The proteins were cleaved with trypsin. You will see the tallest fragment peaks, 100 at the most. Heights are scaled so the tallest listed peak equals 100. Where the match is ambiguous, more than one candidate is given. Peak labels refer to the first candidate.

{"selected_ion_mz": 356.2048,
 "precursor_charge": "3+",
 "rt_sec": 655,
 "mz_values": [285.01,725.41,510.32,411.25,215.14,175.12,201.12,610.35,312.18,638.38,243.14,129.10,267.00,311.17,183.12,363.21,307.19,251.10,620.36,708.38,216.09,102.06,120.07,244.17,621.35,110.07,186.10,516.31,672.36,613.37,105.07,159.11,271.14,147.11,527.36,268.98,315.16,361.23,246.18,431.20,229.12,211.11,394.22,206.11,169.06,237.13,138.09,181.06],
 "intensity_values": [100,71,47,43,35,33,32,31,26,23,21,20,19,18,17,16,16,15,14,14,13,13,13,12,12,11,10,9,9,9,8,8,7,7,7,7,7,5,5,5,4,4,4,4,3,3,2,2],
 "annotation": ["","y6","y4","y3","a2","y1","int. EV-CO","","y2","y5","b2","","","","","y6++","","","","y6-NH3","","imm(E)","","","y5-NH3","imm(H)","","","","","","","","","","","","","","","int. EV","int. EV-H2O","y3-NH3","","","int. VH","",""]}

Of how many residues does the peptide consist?
Peptide length = 9 residues.

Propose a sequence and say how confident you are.
LEVSQVVHR
Estimated confidence: 99%
Lower-ranked matches: none close

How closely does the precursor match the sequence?
Theoretical m/z = 356.2050, thus error = -0.5 ppm.

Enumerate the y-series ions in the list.
y1, y2, y3, y4, y5 and y6.

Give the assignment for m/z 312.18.
It is y2 at m/z 312.18: the last 2 residues (HR), charge 1+.